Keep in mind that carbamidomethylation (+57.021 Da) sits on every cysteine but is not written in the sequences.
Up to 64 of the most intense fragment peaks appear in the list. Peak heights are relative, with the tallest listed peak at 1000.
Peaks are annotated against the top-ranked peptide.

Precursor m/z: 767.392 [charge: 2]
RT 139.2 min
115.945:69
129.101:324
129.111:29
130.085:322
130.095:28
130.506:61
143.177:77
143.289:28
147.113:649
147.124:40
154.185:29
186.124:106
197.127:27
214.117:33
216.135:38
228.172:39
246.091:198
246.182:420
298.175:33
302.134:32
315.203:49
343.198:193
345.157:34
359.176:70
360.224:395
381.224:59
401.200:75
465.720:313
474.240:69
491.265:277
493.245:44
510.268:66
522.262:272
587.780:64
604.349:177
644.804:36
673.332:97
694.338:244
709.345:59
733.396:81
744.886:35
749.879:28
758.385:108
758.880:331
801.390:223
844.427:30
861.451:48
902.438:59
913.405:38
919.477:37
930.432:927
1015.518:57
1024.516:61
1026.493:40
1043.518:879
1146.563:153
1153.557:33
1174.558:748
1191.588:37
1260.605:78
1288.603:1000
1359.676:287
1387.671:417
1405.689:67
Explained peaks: y1 = 147.113, y2 = 246.182, y3 = 360.224, y4 = 491.265, y5 = 604.349, y6 = 733.396, y7 = 861.451, y8 = 1024.516, y9 = 1153.557, b3 = 381.224, b4 = 510.268, b5 = 673.332, b6 = 801.390, b6^2 = 401.200, b7 = 930.432, b7^2 = 465.720, b8 = 1043.518, b8^2 = 522.262, b9 = 1174.558, b9^2 = 587.780, b10 = 1288.603, b10^2 = 644.804, b11 = 1387.671, b11^2 = 694.338, y1-H2O = 129.101, y1-NH3 = 130.085, y2-H2O = 228.172, y3-NH3 = 343.198, y4-NH3 = 474.240, y7-NH3 = 844.427, b4-NH3 = 493.245, b7-NH3 = 913.405, b8-NH3 = 1026.493, a2 = 197.127, a7 = 902.438, a8 = 1015.518, a9 = 1146.563, a10 = 1260.605, a11 = 1359.676, p-H2O^2 = 758.385, p-NH3^2 = 758.880, internal-MN = 246.091, internal-MNV = 345.157, internal-LMN = 359.176
Likeliest peptide: [Gln->pyro-Glu]-QLREYQELMNVK
ID confidence: confident, 99%
Next best: nothing close
Modified residues: cyclisation to pyroglutamate on the N-terminus | Molecular formula: C67H108N18O21S | Theoretical neutral mass: 1532.7657 Da | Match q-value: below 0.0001

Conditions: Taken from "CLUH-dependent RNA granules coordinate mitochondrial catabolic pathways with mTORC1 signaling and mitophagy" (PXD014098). The sample was obtained from Mus musculus. Sample details: material: primary hepatocytes; genotype: liver-specific Cluh knockout. Cleaved with trypsin. These are HCD spectra acquired on Q Exactive.